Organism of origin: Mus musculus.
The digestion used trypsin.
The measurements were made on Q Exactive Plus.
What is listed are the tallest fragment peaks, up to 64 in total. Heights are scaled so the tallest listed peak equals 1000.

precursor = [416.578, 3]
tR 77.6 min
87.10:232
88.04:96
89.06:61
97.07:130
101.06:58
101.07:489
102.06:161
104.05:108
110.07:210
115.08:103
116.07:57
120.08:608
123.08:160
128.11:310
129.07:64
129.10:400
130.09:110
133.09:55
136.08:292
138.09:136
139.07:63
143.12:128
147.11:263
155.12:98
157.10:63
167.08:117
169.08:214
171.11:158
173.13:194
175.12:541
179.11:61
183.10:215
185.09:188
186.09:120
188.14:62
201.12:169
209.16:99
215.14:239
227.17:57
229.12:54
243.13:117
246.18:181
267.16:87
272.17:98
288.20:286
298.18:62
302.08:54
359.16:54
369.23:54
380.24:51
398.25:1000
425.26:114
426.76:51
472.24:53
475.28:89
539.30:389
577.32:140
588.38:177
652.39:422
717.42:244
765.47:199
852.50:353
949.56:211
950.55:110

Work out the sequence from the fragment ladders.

In neutral form, the 3+ precursor at m/z 416.578 has a mass of 1246.712 Da.

From the C-terminus, the y series, with water plus one proton (19.018) as its origin:
y1 175.12: +156.10 = R
y2 288.20: +113.08 = L/I
y3 425.26: +137.06 = H
y4 539.30: +114.04 = N
y5 652.39: +113.09 = L/I
y6 765.47: +113.08 = L/I
y7 852.50: +87.03 = S
y8 949.56: +97.06 = P
Delta (MH+ - last y): 298.16 = residues left unassigned

What the steps support is {298.16}PSLLNHLR; they leave the rest open. Read L as L or I.

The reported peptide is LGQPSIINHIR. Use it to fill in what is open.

298.16 Da is LGQ, whose residues add up to 298.164.
Total: 1246.715 Da calculated, 1246.712 Da from the precursor.

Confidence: 99%
Fragment matches: 175.12 is y1 | 101.07 is immonium Q | 652.39 is y5 | 539.30 is y4 | 852.50 is y7 | 288.20 is y2 | 949.56 is y8 | 110.07 is immonium H | 765.47 is y6 | 171.11 is b2 | 143.12 is a2 | 425.26 is y3 | 475.28 is y8²⁺ | 298.18 is internal PSI | 426.76 is y7²⁺